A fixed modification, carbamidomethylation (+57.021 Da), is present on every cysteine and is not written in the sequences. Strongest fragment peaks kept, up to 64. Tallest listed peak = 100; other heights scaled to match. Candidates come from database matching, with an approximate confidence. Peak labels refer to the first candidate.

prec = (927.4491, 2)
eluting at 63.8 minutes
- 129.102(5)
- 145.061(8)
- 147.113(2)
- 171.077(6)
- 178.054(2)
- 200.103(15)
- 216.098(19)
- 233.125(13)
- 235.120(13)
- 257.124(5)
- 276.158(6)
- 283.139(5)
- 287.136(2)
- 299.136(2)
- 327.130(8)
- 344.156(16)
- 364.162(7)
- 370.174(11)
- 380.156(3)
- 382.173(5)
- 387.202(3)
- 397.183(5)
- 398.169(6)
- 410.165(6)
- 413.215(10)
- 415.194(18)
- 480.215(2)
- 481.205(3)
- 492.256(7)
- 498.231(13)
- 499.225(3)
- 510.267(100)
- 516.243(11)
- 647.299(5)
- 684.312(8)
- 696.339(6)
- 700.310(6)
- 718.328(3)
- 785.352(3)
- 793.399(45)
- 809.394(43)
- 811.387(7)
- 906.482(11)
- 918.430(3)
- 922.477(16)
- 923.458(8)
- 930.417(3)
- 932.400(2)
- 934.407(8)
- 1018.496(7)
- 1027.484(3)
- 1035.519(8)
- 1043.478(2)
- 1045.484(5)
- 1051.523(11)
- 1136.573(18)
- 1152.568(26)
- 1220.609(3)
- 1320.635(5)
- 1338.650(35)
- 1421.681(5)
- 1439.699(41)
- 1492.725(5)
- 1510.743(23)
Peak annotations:
129.10,y1-H2O
145.06,b2
147.11,y1
200.10,int AQ
216.10,b3
235.12,int PH
257.12,int GAQ
276.16,y2
327.13,b4-NH3
344.16,b4
364.16,int PHE
387.20,a5
397.18,b5-H2O
398.17,b5-NH3
413.22,y3
415.19,b5
492.26,y4-H2O
498.23,b6-H2O
510.27,y4
516.24,b6
684.31,b7-H2O
785.35,b8-H2O
809.39,y6
811.39,y13-NH3++
922.48,y7
1027.48,b10-H2O
1051.52,y8
1152.57,y9
1320.64,y10-H2O
1338.65,y10
1421.68,y11-H2O
1439.70,y11
1492.73,y12-H2O
1510.74,y12
Match: SGAQATWTELPW[+15.9949]PHEK [about even] / SGAQATWTELP[+15.9949]WPHEK [less likely]
The fragments leave the site open.

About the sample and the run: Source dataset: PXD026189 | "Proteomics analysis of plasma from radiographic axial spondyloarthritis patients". Sampled organism(s): Homo sapiens. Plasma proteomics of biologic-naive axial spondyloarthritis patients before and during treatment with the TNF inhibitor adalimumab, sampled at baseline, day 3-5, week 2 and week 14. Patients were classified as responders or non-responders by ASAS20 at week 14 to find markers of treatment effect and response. Sample details: material: depleted plasma; treatment: adalimumab; clinical group: axial spondyloarthritis, non-responder. Proteins were cut into peptides with trypsin. Acquisition was done on Q Exactive HF.